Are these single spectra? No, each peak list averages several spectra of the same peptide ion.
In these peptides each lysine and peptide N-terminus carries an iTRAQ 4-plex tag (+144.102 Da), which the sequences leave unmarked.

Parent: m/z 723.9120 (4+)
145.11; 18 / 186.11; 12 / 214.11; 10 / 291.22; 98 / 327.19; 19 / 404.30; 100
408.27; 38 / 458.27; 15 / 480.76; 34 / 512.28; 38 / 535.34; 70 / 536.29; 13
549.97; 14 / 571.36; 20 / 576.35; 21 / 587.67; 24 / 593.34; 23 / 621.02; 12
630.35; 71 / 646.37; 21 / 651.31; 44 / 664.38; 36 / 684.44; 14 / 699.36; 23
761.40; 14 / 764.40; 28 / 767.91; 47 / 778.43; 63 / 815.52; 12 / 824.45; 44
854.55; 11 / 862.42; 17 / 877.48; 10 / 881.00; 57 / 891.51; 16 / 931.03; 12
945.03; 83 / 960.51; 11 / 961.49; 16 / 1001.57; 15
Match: IIKGDSMTREDLLQLLNEMLK - 99%
Monoisotopic mass: 2891.6190 Da; Share of listed intensity explained: 71%; Residues the ladder does not order: I1-D5, S6-D11
Ions assigned:
y1	291.22
y2	404.30
y3	535.34
y4	664.38
y5	778.43
y6	891.51
b5	815.52
b5 2+	408.27
b11 2+	767.91
b11 3+	512.28
b12 2+	824.45
b12 3+	549.97
b13 2+	881.00
b13 3+	587.67
b14 2+	945.03
b14 3+	630.35
b15 2+	1001.57
y4-H2O	646.37
y5-NH3	761.40
intact tag	145.11

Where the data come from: Taxonomy: Plasmodium falciparum. Method used for fragmentation: HCD.